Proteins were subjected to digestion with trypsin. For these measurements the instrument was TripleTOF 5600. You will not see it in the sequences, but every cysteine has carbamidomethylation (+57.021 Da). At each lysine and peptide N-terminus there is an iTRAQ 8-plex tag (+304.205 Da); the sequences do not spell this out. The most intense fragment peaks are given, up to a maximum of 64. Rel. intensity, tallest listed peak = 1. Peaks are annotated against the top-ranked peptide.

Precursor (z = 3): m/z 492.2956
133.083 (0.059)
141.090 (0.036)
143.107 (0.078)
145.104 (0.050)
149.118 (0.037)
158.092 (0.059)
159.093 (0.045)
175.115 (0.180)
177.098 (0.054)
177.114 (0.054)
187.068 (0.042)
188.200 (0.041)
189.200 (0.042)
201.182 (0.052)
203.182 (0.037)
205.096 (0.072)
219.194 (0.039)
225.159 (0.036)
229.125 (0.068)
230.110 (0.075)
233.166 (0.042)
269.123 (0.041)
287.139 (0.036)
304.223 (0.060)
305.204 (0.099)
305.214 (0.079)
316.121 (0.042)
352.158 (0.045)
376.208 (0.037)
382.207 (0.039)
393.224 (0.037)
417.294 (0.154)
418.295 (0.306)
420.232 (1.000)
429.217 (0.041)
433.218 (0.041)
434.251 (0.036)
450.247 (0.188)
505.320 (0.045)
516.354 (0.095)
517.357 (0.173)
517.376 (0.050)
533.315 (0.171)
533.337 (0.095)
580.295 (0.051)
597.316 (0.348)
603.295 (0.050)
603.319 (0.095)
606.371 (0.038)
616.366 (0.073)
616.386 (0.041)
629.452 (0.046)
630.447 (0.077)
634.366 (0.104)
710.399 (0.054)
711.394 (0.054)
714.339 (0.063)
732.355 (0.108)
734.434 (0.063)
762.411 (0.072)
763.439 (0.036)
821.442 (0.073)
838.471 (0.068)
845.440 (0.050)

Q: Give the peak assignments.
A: 603.319 (y5), 732.355 (y6), 845.440 (y7), 418.295 (b1), 517.357 (b2), 630.447 (b3), 158.092 (y1-17), 287.139 (y2-17), 714.339 (y6-18), 305.214 (cleaved tag)

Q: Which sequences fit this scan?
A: LVILEGELER
Confidence: almost certain, 99%

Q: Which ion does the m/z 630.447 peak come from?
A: The peak at m/z 630.447 comes from b3, that is, the first 3 residues (LVI), charge 1+.

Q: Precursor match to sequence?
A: The computed m/z is 492.2976; the error is therefore -4.0 ppm.